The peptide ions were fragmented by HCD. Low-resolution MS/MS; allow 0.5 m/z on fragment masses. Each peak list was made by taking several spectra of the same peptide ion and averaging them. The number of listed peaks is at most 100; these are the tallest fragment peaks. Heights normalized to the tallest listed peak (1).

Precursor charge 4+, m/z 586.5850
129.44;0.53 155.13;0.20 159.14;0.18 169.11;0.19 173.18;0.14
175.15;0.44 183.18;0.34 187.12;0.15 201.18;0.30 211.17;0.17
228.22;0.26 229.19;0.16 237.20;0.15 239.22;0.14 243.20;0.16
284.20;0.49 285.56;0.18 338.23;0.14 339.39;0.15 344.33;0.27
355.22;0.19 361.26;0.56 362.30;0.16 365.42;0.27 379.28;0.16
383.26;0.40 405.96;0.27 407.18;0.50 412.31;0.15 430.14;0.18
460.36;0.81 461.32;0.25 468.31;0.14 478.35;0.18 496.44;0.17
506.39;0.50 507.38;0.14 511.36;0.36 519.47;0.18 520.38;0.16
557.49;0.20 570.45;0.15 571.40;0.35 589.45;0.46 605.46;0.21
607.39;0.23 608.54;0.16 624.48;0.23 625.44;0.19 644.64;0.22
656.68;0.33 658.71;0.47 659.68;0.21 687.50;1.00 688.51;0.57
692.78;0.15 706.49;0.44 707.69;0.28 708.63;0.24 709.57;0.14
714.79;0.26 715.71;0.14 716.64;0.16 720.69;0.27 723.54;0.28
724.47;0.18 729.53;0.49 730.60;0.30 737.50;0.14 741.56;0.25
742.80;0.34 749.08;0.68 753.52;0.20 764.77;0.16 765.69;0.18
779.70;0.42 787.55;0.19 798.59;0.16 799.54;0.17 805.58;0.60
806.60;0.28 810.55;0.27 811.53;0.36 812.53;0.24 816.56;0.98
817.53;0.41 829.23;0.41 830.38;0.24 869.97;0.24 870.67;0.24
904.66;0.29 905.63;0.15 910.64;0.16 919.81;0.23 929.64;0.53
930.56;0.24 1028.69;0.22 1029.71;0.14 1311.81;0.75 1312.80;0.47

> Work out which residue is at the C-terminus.
R, that is, arginine.

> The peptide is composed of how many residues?
Number of residues: 21.

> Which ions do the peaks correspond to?
175.15 (y1+ +R), 361.26 (y2+ +W), 460.36 (y3+ +V), 687.50 (y5+ +VQ), 816.56 (y6+ +E), 929.64 (y7+ +L), 1028.69 (y8+ +V), 1311.81 (y11+ +PGE), 656.68 (y11++), 720.69 (y12++ +K), 919.81 (y16++), 749.08 (y20+++), 506.39 (b5+), 605.46 (b6+ +V), 706.49 (b7+ +T), 805.58 (b8+ +V), 904.66 (b9+ +V), 658.71 (b13++), 764.77 (b15++ +VL), 829.23 (b16++ +E), 570.45 (y4-H2O+), 799.54 (y6-NH3+), 787.55 (b8-H2O+), 478.35 (a5+), 344.33 (y5++ or y2-NH3+), 159.14 (immonium W), 362.30 (y2+ iso1), 461.32 (y3+ iso1), 507.38 (b5+ iso1), 688.51 (y5+ iso1), 806.60 (b8+ iso1), 817.53 (y6+ iso1), 905.63 (b9+ iso1), 930.56 (y7+ iso1), 1029.71 (y8+ iso1), 1312.80 (y11+ iso1)

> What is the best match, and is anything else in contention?
VPATHVTVVKPGEVLEVQVWR (near certain, 99%)

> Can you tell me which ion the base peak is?
Assignment for m/z 687.50: y5+, i.e. the last 5 residues (VQVWR), charge 1+.

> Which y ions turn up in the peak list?
y1, y2, y3, y5, y6, y7, y8, y11, y12, y16 and y20.

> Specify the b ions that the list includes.
b5, b6, b7, b8, b9, b13, b15 and b16.

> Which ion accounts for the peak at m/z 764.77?
m/z 764.77 is identified as b15++, representing the first 15 residues (VPATHVTVVKPGEVL), charge 2+.